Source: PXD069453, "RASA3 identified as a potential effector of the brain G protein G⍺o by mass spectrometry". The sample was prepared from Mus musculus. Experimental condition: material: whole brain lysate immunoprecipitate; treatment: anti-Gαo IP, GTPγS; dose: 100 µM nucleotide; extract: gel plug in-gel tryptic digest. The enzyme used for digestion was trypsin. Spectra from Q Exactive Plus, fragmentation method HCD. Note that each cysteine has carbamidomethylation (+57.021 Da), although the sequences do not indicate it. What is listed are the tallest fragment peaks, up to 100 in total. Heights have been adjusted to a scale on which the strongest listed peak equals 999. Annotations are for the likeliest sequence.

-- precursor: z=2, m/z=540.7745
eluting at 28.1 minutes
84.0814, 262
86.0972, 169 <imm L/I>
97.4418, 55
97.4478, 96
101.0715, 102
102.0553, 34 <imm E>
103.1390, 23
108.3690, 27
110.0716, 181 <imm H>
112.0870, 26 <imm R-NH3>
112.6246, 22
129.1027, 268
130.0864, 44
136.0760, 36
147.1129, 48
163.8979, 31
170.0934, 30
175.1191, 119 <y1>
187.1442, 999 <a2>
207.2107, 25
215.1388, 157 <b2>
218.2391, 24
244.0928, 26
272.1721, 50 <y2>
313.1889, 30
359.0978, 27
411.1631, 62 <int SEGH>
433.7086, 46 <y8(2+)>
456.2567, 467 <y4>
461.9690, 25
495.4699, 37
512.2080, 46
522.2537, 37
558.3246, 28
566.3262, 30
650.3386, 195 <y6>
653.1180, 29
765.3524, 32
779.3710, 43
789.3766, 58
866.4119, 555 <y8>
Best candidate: TISEGHPSPR
Probability correct: 99%
Other possibilities: none found
Monoisotopic mass: 1079.5360 Da; Error: -1.4 ppm; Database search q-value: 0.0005; Source protein: Arylsulfatase B (Arsb, P50429); Protein's organism: Mus musculus; Observed mass: 1079.534 Da